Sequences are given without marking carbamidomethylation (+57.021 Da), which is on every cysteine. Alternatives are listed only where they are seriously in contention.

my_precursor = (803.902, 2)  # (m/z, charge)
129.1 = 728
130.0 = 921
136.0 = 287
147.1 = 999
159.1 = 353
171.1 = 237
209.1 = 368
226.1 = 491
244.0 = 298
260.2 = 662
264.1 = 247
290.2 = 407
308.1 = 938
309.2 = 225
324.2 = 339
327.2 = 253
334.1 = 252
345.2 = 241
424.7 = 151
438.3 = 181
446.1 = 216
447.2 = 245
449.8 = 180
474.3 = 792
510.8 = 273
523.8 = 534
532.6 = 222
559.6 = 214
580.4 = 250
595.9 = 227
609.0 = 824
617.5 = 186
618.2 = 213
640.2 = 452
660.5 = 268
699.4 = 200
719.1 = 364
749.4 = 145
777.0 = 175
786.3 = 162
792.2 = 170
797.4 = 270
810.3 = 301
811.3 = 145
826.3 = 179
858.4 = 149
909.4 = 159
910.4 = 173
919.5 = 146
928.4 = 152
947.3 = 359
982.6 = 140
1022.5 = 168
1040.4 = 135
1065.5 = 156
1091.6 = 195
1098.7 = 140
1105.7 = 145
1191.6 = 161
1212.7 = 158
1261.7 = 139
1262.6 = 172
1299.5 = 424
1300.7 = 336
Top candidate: VAHSDDGQHWTILK (confidence 99%)
Molecular formula: C71H107N21O22
Monoisotopic mass: 1605.7900 Da
Explained intensity: 46%
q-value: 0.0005
Protein match: Milk fat globule EGF and factor V/VIII domain-containing b (mfge8b, A0A2R8QFX4)
Protein positions: 411-424
Organism: Danio rerio
Explained peaks:
129.1 = 728 (y1-H2O)
130.0 = 921 (y1-NH3)
136.0 = 287 (?)
147.1 = 999 (y1)
159.1 = 353 (imm W)
171.1 = 237 (b2)
209.1 = 368 (?)
226.1 = 491 (?)
244.0 = 298 (?)
260.2 = 662 (y2)
264.1 = 247 (?)
290.2 = 407 (b3-H2O)
308.1 = 938 (b3)
309.2 = 225 (?)
324.2 = 339 (?)
327.2 = 253 (?)
334.1 = 252 (?)
345.2 = 241 (?)
424.7 = 151 (?)
438.3 = 181 (?)
446.1 = 216 (?)
447.2 = 245 (?)
449.8 = 180 (?)
474.3 = 792 (y4)
510.8 = 273 (?)
523.8 = 534 (?)
532.6 = 222 (?)
559.6 = 214 (?)
580.4 = 250 (?)
595.9 = 227 (?)
609.0 = 824 (?)
617.5 = 186 (?)
618.2 = 213 (?)
640.2 = 452 (?)
660.5 = 268 (y5)
699.4 = 200 (?)
719.1 = 364 (y12++)
749.4 = 145 (?)
777.0 = 175 (?)
786.3 = 162 (?)
792.2 = 170 (b8-H2O)
797.4 = 270 (y6)
810.3 = 301 (b8)
811.3 = 145 (b8 isotope)
826.3 = 179 (?)
858.4 = 149 (?)
909.4 = 159 (?)
910.4 = 173 (?)
919.5 = 146 (?)
928.4 = 152 (?)
947.3 = 359 (b9)
982.6 = 140 (y8)
1022.5 = 168 (?)
1040.4 = 135 (?)
1065.5 = 156 (?)
1091.6 = 195 (?)
1098.7 = 140 (?)
1105.7 = 145 (?)
1191.6 = 161 (?)
1212.7 = 158 (y10)
1261.7 = 139 (?)
1262.6 = 172 (?)
1299.5 = 424 (y11)
1300.7 = 336 (y11 isotope)

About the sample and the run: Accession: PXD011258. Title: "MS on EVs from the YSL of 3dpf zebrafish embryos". Organism of origin: Danio rerio. The study characterises extracellular vesicles (exosomes) in zebrafish using CD63-pHluorin as a marker. EVs from cultured zebrafish fibroblasts were profiled first. Then EVs from dissociated 3 dpf embryos expressing CD63-pHluorin in the yolk syncytial layer were enriched by GFP-trap and compared with a background pull-down from non-expressing control embryos. The protease here was trypsin. How were the spectra acquired? On LTQ Orbitrap, using HCD. Fragment masses are of low resolution, good to about 0.5 m/z.